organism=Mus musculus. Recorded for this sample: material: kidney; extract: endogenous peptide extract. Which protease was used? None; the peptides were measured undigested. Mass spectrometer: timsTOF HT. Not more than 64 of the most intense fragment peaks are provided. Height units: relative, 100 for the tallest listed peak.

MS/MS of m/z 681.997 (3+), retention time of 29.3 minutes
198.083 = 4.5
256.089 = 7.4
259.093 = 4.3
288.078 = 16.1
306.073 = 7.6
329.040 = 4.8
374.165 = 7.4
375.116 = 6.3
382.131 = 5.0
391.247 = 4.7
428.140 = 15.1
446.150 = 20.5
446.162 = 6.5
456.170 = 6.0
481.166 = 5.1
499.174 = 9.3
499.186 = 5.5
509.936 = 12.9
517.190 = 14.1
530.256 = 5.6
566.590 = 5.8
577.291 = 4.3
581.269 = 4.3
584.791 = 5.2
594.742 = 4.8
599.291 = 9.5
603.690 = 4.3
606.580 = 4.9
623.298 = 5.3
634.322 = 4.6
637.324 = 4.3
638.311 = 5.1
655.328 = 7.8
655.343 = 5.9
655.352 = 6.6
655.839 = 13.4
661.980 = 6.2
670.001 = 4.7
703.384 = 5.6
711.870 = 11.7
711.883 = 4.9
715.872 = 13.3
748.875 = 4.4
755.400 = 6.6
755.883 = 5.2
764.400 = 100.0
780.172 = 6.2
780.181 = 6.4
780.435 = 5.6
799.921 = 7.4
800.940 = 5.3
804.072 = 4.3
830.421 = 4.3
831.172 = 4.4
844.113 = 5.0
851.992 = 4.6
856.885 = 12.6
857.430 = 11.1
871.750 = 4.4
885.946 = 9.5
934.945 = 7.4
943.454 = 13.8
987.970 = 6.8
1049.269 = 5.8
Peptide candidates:
- ASDGDAPGTANSDLRFHILS | 90%
Calculated monoisotopic mass: 2042.9657 Da
Share of listed intensity explained: 48%
Cleavages seen: 7 of 19
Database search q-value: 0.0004
Protein: Cadherin-16 (Cdh16, O88338)
Protein positions: 152-171
Taxon: Mus musculus
Precursor neutral mass: 2042.969 Da
Order taken from the database: A1-S2, G8-H17, I18-S20
Fragment ions: 256.089: b3-H2O, 374.165: int TANS, 375.116: int SDGD, 428.140: b5-H2O, 446.150: b5, 499.174: b6-H2O, 517.190: b6, 715.872: y13^2, 755.400: y14-H2O^2, 755.883: y14-NH3^2, 764.400: y14^2, 799.921: y15^2, 856.885: b17^2, 857.430: y16^2, 885.946: y17^2, 934.945: y18-NH3^2, 943.454: y18^2